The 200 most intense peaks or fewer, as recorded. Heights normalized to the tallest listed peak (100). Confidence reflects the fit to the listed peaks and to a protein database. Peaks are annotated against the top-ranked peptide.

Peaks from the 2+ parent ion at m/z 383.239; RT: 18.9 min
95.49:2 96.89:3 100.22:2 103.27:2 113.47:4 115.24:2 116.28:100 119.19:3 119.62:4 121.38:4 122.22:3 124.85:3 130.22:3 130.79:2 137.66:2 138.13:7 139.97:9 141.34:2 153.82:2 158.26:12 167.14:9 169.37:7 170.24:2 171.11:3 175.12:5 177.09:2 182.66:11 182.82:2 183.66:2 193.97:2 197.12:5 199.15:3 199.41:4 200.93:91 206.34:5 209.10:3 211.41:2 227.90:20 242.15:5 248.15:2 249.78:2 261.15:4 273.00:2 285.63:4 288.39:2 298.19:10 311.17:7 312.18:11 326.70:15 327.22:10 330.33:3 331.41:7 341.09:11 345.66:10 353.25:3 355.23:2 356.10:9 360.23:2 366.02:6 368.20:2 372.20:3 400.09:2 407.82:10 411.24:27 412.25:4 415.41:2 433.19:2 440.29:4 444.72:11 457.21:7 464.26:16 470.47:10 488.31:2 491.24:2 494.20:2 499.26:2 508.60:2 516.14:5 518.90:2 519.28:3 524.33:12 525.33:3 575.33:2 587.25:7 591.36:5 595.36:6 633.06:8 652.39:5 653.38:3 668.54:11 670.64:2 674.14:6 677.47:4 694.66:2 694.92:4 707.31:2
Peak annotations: 175.12 [y1 +R], 312.18 [y2 +H], 411.24 [y3 +V], 524.33 [y4 +L], 595.36 [y5 +A], 298.19 [y5(2+)], 652.39 [y6 +G], 326.70 [y6(2+)], 171.11 [b2 +LG], 242.15 [b3 +A], 355.23 [b4 +L], 591.36 [b6 +VH], 412.25 [y3 iso1], 525.33 [y4 iso1], 653.38 [y6 iso1]
Match: LGALVHR (98%)
Modifications: none
Elemental formula: C34H60N12O8
Monoisotopic mass: 764.4657 Da
Share of listed intensity explained: 17%
Backbone bonds with an ion: 6 of 6
Protein's organism: Bombyx mori
Precursor neutral mass: 764.463 Da

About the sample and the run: Sample source (organism): Bombyx mori. Enzyme: trypsin. The mass spectrometer used for acquisition was LTQ Orbitrap.